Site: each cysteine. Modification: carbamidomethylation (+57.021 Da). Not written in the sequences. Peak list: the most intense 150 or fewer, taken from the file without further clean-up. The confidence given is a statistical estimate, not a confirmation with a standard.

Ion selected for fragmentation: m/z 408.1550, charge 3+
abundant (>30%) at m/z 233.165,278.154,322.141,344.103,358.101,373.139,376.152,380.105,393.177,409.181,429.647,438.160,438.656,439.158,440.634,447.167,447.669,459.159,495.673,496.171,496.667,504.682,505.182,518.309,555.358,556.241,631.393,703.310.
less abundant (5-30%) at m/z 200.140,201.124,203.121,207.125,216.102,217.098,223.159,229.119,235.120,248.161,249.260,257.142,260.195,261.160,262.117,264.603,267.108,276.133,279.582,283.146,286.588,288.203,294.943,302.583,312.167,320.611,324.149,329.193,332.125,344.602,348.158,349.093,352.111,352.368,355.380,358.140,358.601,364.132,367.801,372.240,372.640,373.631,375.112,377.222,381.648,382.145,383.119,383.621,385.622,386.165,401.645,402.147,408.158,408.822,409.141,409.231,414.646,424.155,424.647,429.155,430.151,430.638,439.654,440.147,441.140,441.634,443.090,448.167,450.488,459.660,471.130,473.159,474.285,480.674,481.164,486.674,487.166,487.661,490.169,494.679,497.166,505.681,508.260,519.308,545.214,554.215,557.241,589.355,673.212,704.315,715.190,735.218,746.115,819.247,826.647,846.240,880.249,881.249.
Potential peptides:
#1 DVDMSEMVMK with a calcium ion in place of two protons (+37.947 Da) (unlocalised): highly likely
Observed mass: 1221.443 Da
Interpreted peaks: 278.154 is y2; 372.640 is y6-H2O++; 373.139 is y6-NH3++; 377.222 is y3; 381.648 is y6++; 402.147 is precursor-H2O+++; 408.158 is precursor+++; 438.160 is y7-H2O++; 438.656 is y7-NH3++; 439.158 is y7-NH3++ isotope; 447.167 is y7++; 447.669 is y7++ isotope; 448.167 is y7++ 2nd isotope; 495.673 is y8-H2O++; 496.171 is y8-NH3++; 504.682 is y8++; 505.182 is y8++ isotope; 505.681 is y8++ 2nd isotope; 508.260 is y4; 545.214 is y9-H2O++; 554.215 is y9++; 715.190 is b6; 846.240 is b7

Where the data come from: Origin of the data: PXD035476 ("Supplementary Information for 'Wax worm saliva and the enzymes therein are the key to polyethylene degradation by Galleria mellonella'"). The sample was prepared from Galleria mellonella. Conditions of this sample: material: saliva; time: larva; medium: beeswax. Digestion: trypsin. Measured on Q Exactive HF.